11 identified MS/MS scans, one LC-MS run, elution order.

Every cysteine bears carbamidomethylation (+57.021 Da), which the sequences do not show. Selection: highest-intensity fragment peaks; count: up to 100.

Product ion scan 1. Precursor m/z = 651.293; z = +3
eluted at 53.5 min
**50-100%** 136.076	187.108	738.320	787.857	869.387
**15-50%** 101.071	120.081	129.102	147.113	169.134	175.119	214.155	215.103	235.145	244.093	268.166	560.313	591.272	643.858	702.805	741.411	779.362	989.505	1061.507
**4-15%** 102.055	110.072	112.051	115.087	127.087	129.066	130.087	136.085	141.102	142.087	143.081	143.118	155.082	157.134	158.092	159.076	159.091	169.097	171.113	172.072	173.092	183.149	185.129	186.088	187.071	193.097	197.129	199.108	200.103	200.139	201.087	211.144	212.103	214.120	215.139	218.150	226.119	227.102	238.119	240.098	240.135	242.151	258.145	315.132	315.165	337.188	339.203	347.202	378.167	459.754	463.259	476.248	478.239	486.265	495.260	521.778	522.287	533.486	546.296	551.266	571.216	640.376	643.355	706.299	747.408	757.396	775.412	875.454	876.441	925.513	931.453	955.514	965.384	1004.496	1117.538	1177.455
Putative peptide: DVYVAARPDSGDDDEATR 0.99
Formula: C79H122N24O34; Neutral mass: 1950.857 Da; Residues whose order the peaks leave open: D1-V2, A6-R7, P8-D9, S10-D12, A16-T17
Matched peaks: 175.119 is y1 | 347.202 is y3 | 476.248 is y4 | 591.272 is y5 | 706.299 is y6 | 965.384 is y9 | 1177.455 is y11 | 702.805 is y13^2 | 738.320 is y14^2 | 787.857 is y15^2 | 869.387 is y16^2 | 215.103 is b2 | 378.167 is b3 | 775.412 is b7 | 158.092 is y1-17 | 757.396 is b7-18 | 187.108 is a2 | 115.087 is int(AA-28) | 143.081 is int(AA) | 143.118 is int(VA-28) | 155.082 is int(AT-18) | 171.113 is int(VA) | 173.092 is int(AT) | 201.087 is int(EA) | 242.151 is int(VAA) | 102.055 is immonium E | 136.076 is immonium Y

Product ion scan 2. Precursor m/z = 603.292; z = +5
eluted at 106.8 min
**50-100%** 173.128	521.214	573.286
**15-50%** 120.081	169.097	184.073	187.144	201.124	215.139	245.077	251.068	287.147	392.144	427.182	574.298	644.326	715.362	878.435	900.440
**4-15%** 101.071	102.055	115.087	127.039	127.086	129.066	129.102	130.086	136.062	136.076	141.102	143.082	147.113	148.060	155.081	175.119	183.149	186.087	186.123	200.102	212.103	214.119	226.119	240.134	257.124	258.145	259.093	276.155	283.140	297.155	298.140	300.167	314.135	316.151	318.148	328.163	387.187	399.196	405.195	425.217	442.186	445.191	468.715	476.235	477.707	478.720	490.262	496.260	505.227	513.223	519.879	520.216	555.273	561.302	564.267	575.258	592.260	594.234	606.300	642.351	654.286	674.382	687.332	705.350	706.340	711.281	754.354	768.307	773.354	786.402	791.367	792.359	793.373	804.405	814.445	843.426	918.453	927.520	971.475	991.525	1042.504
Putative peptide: SIDEFIVNVGSGGGGGGGGGAGPAAAGGAAAPAEEK 0.99
Formula: C126H198N38O48; Neutral mass: 3011.424 Da; Residues whose order the peaks leave open: S1-I2, V9-A24
Matched peaks: 147.113 is y1 | 276.155 is y2 | 405.195 is y3 | 476.235 is y4 | 573.286 is y5 | 287.147 is y5^2 | 644.326 is y6 | 715.362 is y7 | 786.402 is y8 | 843.426 is y9 | 900.440 is y10 | 971.475 is y11 | 1042.504 is y12 | 201.124 is b2 | 316.151 is b3 | 445.191 is b4 | 592.260 is b5 | 705.350 is b6 | 804.405 is b7 | 918.453 is b8 | 129.102 is y1-18 | 130.086 is y1-17 | 258.145 is y2-18 | 387.187 is y3-18 | 555.273 is y5-18 | 298.140 is b3-18 | 427.182 is b4-18 | 687.332 is b6-18 | 173.128 is a2 | 564.267 is a5 | 186.087 is int(GGA) | 200.102 is int(AAG) | 214.119 is int(AAA) | 226.119 is int(AGP) | 240.134 is int(PAA) | 257.124 is int(AAGG) | 283.140 is int(GAGP) | 297.155 is int(AGPA) | 392.144 is int(DEF) | 425.217 is int(PAAAGG) | 505.227 is int(IDEF) | 102.055 is immonium E | 120.081 is immonium F
Apparently also in the isolation window: TLIGM[Oxidation]LASLDR, charge 2, m/z 603.33; its peaks: 175.119 is y1 | 215.139 is b2 | 490.262 is y4 | 561.302 is y5 | 674.382 is y6 | 878.435 is y8 | 991.525 is y9

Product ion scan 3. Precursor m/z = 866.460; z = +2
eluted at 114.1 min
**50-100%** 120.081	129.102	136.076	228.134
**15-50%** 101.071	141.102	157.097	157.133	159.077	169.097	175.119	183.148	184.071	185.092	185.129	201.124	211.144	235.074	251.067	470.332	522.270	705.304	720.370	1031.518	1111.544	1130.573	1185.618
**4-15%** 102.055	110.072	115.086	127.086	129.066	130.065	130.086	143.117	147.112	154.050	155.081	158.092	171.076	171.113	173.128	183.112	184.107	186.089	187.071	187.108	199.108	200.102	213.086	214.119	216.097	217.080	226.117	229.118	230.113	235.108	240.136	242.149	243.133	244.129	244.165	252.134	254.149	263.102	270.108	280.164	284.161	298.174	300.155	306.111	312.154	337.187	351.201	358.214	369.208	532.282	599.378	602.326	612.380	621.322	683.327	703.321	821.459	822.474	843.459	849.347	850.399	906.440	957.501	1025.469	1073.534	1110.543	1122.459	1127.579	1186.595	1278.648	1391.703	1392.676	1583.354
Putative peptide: GVAINFVTTDDEPLLK 0.99
Formula: C78H126N18O26; Neutral mass: 1730.905 Da; Residues whose order the peaks leave open: G1-V2, N5-F6, T8-D11, P13-L15
Matched peaks: 147.112 is y1 | 470.332 is y4 | 599.378 is y5 | 1031.518 is y9 | 1391.703 is y12 | 157.097 is b2 | 228.134 is b3 | 602.326 is b6 | 130.086 is y1-17 | 129.102 is a2 | 102.055 is immonium E | 120.081 is immonium F

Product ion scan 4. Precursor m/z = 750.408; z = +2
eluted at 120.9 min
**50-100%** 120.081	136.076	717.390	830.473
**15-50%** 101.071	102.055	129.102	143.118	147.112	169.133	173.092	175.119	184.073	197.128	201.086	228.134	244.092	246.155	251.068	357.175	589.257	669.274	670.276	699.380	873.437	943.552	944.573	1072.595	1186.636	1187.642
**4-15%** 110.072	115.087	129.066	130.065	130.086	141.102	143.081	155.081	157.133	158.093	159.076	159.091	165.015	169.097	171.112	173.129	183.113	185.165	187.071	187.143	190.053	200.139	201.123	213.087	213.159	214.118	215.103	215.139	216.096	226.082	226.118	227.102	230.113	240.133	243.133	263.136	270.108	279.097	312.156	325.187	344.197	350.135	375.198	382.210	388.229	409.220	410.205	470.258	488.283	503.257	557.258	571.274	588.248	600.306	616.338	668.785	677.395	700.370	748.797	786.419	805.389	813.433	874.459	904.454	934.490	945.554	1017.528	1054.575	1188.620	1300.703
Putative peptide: AEINELITQLEAR 0.99
Formula: C64H110N18O23; Neutral mass: 1498.801 Da; Residues whose order the peaks leave open: A1-E2
Matched peaks: 175.119 is y1 | 246.155 is y2 | 375.198 is y3 | 488.283 is y4 | 616.338 is y5 | 717.390 is y6 | 830.473 is y7 | 943.552 is y8 | 1072.595 is y9 | 1186.636 is y10 | 201.086 is b2 | 557.258 is b5 | 158.093 is y1-17 | 699.380 is y6-18 | 700.370 is y6-17 | 813.433 is y7-17 | 1054.575 is y9-18 | 410.205 is b4-18 | 173.092 is a2 | 357.175 is int(EIN) | 470.258 is int(INEL) | 101.071 is immonium Q | 102.055 is immonium E | 1187.642 is y10+i

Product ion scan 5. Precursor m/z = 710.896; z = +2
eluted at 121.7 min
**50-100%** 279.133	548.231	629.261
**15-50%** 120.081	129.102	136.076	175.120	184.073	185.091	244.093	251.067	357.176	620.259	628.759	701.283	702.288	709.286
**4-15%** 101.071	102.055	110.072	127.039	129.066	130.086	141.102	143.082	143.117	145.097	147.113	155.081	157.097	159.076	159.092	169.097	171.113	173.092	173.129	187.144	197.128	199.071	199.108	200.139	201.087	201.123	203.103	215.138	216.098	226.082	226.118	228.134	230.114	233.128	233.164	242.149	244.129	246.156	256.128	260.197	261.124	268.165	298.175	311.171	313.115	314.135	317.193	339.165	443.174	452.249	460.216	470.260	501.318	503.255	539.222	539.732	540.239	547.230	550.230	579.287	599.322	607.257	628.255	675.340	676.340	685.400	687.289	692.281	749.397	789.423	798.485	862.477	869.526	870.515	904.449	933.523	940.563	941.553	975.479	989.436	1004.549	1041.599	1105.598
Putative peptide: TTLTAAITM[Oxidation]ALAAR 0.90
Formula: C60H109N17O20S; Neutral mass: 1419.777 Da; Residues whose order the peaks leave open: T8-M9, A10-L11
Matched peaks: 175.120 is y1 | 246.156 is y2 | 317.193 is y3 | 501.318 is y5 | 749.397 is y7 | 862.477 is y8 | 933.523 is y9 | 1004.549 is y10 | 1105.598 is y11 | 203.103 is b2 | 685.400 is y7-64 | 798.485 is y8-64 | 869.526 is y9-64 | 940.563 is y10-64 | 1041.599 is y11-64 | 185.091 is b2-18 | 298.175 is b3-18 | 470.260 is b5-18

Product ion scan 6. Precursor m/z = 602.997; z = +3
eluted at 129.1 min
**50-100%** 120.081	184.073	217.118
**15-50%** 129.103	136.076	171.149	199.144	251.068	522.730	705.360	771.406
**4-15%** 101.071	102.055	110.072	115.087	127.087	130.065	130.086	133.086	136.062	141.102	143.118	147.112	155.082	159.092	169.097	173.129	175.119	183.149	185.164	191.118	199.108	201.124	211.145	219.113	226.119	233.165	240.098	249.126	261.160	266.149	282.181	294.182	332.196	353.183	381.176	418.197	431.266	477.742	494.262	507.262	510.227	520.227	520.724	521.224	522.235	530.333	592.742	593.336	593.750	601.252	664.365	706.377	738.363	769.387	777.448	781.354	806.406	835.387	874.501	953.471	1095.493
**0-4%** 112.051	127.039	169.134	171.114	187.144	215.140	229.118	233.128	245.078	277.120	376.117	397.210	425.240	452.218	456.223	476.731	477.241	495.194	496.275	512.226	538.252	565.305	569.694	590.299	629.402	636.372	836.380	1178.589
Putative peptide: VVLFAVPGAFTPTCSLK 0.99
Formula: C85H135N19O22S; Neutral mass: 1805.969 Da; Residues whose order the peaks leave open: L3-A5, P7-A9, P12-T13, C14-L16
Matched peaks: 147.112 is y1 | 507.262 is y4 | 705.360 is y6 | 353.183 is y6^2 | 806.406 is y7 | 953.471 is y8 | 477.241 is y8^2 | 1178.589 is y11 | 199.144 is b2 | 530.333 is b5 | 629.402 is b6 | 129.103 is y1-18 | 130.086 is y1-17 | 590.299 is y5-18 | 171.149 is a2 | 226.119 is int(PGA) | 332.196 is int(LFA) | 431.266 is int(VLFA) | 120.081 is immonium F

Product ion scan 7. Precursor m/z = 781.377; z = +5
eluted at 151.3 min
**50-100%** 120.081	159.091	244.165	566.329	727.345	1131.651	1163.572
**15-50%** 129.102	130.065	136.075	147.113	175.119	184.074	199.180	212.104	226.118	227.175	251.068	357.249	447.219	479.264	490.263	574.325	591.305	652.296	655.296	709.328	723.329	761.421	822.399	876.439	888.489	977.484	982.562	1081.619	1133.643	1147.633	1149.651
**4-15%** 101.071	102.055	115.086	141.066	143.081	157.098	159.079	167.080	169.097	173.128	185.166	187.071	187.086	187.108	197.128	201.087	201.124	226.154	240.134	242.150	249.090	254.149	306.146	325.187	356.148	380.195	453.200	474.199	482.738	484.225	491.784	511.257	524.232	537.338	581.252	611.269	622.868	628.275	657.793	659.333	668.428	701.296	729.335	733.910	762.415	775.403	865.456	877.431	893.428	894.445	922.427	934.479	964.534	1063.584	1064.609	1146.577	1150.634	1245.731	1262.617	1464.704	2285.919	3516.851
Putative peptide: M[Oxidation]TPQPGVPPEEAGAAVAAESSTGTWTTVWTDGLTSLDR 0.90
Formula: C168H260N44O61S; Neutral mass: 3901.849 Da; Residues whose order the peaks leave open: M1-T2, P3-Q4, P5-G6, P8-W25, G32-L33, S35-D37
Matched peaks: 175.119 is y1 | 490.263 is y4 | 591.305 is y5 | 761.421 is y7 | 876.439 is y8 | 977.484 is y9 | 1163.572 is y10 | 1262.617 is y11 | 1464.704 is y13 | 249.090 is b2 | 474.199 is b4 | 628.275 is b6 | 727.345 is b7 | 709.328 is b7-18 | 242.150 is int(AAV) | 254.149 is int(PGV) | 380.195 is int(PQPG) | 453.200 is int(PPEE) | 524.232 is int(PPEEA) | 581.252 is int(PPEEAG) | 101.071 is immonium Q | 102.055 is immonium E | 159.091 is immonium W

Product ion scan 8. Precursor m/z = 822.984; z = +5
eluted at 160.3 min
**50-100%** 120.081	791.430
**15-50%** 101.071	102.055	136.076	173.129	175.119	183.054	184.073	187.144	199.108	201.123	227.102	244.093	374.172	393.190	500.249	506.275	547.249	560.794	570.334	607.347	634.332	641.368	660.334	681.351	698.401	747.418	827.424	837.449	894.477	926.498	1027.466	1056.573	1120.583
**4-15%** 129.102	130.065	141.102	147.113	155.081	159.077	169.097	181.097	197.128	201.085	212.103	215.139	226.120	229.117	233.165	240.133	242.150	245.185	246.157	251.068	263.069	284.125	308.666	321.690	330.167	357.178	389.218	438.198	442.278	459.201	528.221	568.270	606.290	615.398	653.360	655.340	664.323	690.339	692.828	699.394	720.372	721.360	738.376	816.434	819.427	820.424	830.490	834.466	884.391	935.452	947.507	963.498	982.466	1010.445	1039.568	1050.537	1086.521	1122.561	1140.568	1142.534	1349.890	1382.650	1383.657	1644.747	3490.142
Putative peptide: SLGQNPTEAELQDM[Oxidation]INEVDADGNGTIDFPEFIQLM[Oxidation]AR 0.90
Formula: C174H272N46O65S2; Neutral mass: 4109.884 Da; Residues whose order the peaks leave open: S1-L2, G3-N5, P6-E10, Q12-D13, M14-N23, G24-F28, P29-E30
Matched peaks: 175.119 is y1 | 246.157 is y2 | 393.190 is y3 | 506.275 is y4 | 634.332 is y5 | 747.418 is y6 | 894.477 is y7 | 1120.583 is y9 | 560.794 is y9^2 | 827.424 is y14^2 | 201.123 is b2 | 500.249 is b5 | 1027.466 is b10 | 1140.568 is b11 | 1383.657 is b13 | 442.278 is y4-64 | 570.334 is y5-64 | 830.490 is y7-64 | 240.133 is b3-18 | 1010.445 is b10-17 | 173.129 is a2 | 244.093 is int(ADG) | 330.167 is int(TID) | 357.178 is int(LQD) | 374.172 is int(FPE) | 389.218 is int(FIQ) | 101.071 is immonium Q | 102.055 is immonium E | 120.081 is immonium F

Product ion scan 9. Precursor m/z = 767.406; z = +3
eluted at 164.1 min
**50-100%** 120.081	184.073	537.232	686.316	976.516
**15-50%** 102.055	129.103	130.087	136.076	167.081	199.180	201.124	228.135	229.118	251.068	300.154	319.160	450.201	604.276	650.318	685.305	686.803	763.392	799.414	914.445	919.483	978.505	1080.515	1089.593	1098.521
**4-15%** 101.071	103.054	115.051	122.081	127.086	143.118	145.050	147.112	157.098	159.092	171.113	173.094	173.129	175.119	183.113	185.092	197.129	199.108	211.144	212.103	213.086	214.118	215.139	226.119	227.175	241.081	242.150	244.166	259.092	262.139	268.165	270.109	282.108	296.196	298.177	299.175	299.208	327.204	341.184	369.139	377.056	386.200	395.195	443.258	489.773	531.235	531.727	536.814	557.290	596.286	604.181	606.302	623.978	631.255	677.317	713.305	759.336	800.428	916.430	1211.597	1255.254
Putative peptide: LSLEEQVDPSIIGGVILSMGDK 0.99
Formula: C100H170N24O35S; Neutral mass: 2299.196 Da; Residues whose order the peaks leave open: L1-S2, L3-E4, E5-V7, P9-S10, G14-V15
Matched peaks: 147.112 is y1 | 262.139 is y2 | 319.160 is y3 | 450.201 is y4 | 537.232 is y5 | 650.318 is y6 | 763.392 is y7 | 919.483 is y9 | 976.516 is y10 | 1089.593 is y11 | 201.124 is b2 | 443.258 is b4 | 799.414 is b7 | 914.445 is b8 | 1098.521 is b10 | 1211.597 is b11 | 129.103 is y1-18 | 130.087 is y1-17 | 183.113 is b2-18 | 296.196 is b3-18 | 1080.515 is b10-18 | 173.129 is a2 | 214.118 is int(GGV) | 228.135 is int(IGG) | 298.177 is int(PSI) | 327.204 is int(IGGV) | 101.071 is immonium Q | 102.055 is immonium E

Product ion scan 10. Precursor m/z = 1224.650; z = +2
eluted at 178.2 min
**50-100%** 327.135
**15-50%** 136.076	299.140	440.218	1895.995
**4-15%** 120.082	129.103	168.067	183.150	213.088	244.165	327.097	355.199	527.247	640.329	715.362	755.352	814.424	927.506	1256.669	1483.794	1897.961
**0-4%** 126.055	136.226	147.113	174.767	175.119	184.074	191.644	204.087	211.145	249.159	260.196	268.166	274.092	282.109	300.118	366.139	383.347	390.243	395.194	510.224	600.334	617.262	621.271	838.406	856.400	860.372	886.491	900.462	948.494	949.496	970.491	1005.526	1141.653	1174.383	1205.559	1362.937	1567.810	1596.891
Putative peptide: YYILPDSLNLDTLLVDLDQPK 0.99
Formula: C113H178N24O36; Neutral mass: 2447.285 Da; Residues whose order the peaks leave open: P5-S7, N9-L10, T12-L13, L17-Q19
Matched peaks: 147.113 is y1 | 244.165 is y2 | 600.334 is y5 | 715.362 is y6 | 814.424 is y7 | 927.506 is y8 | 1141.653 is y10 | 1256.669 is y11 | 1483.794 is y13 | 1596.891 is y14 | 1895.995 is y17 | 948.494 is y17^2 | 327.135 is b2 | 440.218 is b3 | 129.103 is y1-18 | 355.199 is y3-17 | 299.140 is a2 | 183.150 is int(LP-28) | 211.145 is int(LP) | 213.088 is int(PD) | 282.109 is int(PDS-18) | 300.118 is int(PDS) | 527.247 is int(PDSLN) | 640.329 is int(PDSLNL) | 136.076 is immonium Y

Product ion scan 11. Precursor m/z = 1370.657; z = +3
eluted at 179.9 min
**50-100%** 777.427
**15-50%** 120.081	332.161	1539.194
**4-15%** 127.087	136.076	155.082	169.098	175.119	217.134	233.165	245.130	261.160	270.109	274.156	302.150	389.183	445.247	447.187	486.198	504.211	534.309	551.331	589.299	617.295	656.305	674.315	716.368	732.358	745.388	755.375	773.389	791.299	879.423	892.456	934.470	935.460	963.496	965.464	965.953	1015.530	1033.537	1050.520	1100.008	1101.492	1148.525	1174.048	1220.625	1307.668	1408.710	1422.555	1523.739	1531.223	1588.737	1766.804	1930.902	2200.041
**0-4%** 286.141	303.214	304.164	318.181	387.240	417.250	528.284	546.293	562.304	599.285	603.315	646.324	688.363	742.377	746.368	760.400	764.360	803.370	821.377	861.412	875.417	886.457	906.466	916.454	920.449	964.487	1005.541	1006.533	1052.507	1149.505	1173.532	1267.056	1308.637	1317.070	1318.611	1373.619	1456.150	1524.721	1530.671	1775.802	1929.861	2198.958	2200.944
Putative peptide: FLGPFSDGLVPAYLTGEFPGDYGWDTSGLSADPETFKR 0.99
Formula: C191H269N43O59; Neutral mass: 4108.949 Da; Residues whose order the peaks leave open: F1-L2, P4-F5, S6-D7, P11-Y13, T15-E17, P19-D21, G23-W24, G28-L29, P33-E34, T35-F36
Matched peaks: 175.119 is y1 | 303.214 is y2 | 551.331 is y4 | 777.427 is y6 | 892.456 is y7 | 963.496 is y8 | 1050.520 is y9 | 1220.625 is y11 | 1307.668 is y12 | 1408.710 is y13 | 1523.739 is y14 | 1766.804 is y16 | 1929.861 is y17 | 965.464 is y17^2 | 2198.958 is y20 | 1100.008 is y20^2 | 1173.532 is y21^2 | 1317.070 is y24^2 | 1373.619 is y25^2 | 1539.194 is y28^2 | 1588.737 is y29^2 | 261.160 is b2 | 318.181 is b3 | 562.304 is b5 | 764.360 is b7 | 821.377 is b8 | 934.470 is b9 | 1033.537 is b10 | 217.134 is y3-17^2 | 534.309 is y4-17 | 760.400 is y6-17 | 875.417 is y7-17 | 1530.671 is y28-17^2 | 803.370 is b8-18 | 916.454 is b9-18 | 1015.530 is b10-18 | 233.165 is a2 | 906.466 is a9 | 1005.541 is a10 | 127.087 is int(GP-28) | 155.082 is int(GP) | 169.098 is int(PA) | 245.130 is int(PF) | 270.109 is int(PGD) | 286.141 is int(DGL) | 302.150 is int(GPF) | 332.161 is int(PFS) | 389.183 is int(GPFS) | 445.247 is int(PAYL) | 447.187 is int(PFSD) | 504.211 is int(PFSDG) | 546.293 is int(PAYLT) | 603.315 is int(PETFK) | 617.295 is int(PFSDGL) | 120.081 is immonium F | 136.076 is immonium Y

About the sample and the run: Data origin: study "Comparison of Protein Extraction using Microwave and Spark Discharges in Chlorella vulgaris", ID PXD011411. Sample organism: Chlorella vulgaris. The study compares protein extraction from the green alga Chlorella vulgaris by classical microwave treatment and by a self-developed spark discharge (plasma), and looks at protein modifications to judge which method is gentler. Proteins were recovered from the supernatant and the pellet, processed either directly after treatment or after 2 h incubation on ice. Proteins were subjected to digestion with trypsin. Tandem mass spectra were obtained on Q Exactive by means of HCD fragmentation.